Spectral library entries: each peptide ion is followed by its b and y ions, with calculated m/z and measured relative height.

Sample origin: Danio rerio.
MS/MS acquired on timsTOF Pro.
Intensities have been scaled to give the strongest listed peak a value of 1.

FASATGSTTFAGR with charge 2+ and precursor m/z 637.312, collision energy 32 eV
219.113 : 0.25 "b2+"
232.140 : 0.07 "y2+"
303.178 : 0.10 "y3+"
306.145 : 0.24 "b3+"
377.182 : 0.20 "b4+"
450.246 : 0.24 "y4+"
478.230 : 0.10 "b5+"
535.251 : 0.10 "b6+"
551.294 : 0.45 "y5+"
622.283 : 0.04 "b7+"
652.341 : 0.20 "y6+"
723.331 : 0.20 "b8+"
739.373 : 0.65 "y7+"
796.395 : 1.00 "y8+"
824.378 : 0.12 "b9+"
897.442 : 0.28 "y9+"
968.480 : 0.28 "y10+"
971.447 : 0.09 "b10+"
1042.484 : 0.07 "b11+"
1055.512 : 0.28 "y11+"
1126.549 : 0.14 "y12+"

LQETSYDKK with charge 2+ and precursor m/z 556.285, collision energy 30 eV
242.150 : 1.00 "b2+"
275.208 : 0.91 "y2+"
371.193 : 0.68 "b3+"
390.235 : 0.09 "y3+"
472.240 : 0.33 "b4+"
553.298 : 0.56 "y4+"
559.272 : 0.20 "b5+"
640.330 : 0.33 "y5+"
722.336 : 0.13 "b6+"
741.378 : 0.50 "y6+"
837.362 : 0.41 "b7+"
870.420 : 0.86 "y7+"
965.457 : 0.17 "b8+"
998.479 : 0.07 "y8+"

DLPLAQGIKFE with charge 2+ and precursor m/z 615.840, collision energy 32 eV
229.118 : 0.26 "b2+"
295.129 : 1.00 "y2+"
326.171 : 0.39 "b3+"
423.224 : 0.24 "y3+"
439.255 : 0.43 "b4+"
510.292 : 0.50 "b5+"
536.308 : 0.42 "y4+"
593.329 : 0.64 "y5+"
638.351 : 0.41 "b6+"
695.372 : 0.41 "b7+"
721.388 : 0.40 "y6+"
792.425 : 0.37 "y7+"
808.456 : 0.23 "b8+"
905.509 : 0.21 "y8+"
1002.562 : 0.31 "y9+"

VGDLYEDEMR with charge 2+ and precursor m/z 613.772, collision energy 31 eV
272.124 : 0.65 "b3+"
385.208 : 0.43 "b4+"
435.202 : 0.66 "y3+"
548.271 : 0.64 "b5+"
550.229 : 0.54 "y4+"
679.272 : 1.00 "y5+"
842.335 : 0.90 "y6+"
955.419 : 0.43 "y7+"
1070.446 : 0.25 "y8+"
1127.467 : 0.66 "y9+"

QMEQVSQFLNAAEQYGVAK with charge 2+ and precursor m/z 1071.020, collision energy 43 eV
218.150 : 0.32 "y2+"
374.240 : 0.67 "y4+"
389.149 : 0.59 "b3+"
517.208 : 0.89 "b4+"
616.276 : 0.30 "b5+"
665.362 : 0.14 "y6+"
703.308 : 1.00 "b6+"
794.404 : 0.15 "y7+"
1050.521 : 0.17 "y10+"
1091.519 : 0.70 "b9+"

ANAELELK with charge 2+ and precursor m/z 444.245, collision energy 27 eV
257.124 : 0.16 "b3+"
260.197 : 0.25 "y2+"
386.167 : 0.10 "b4+"
389.239 : 0.63 "y3+"
502.324 : 0.27 "y4+"
628.294 : 0.10 "b6+"
631.366 : 1.00 "y5+"
702.403 : 0.62 "y6+"
816.446 : 0.30 "y7+"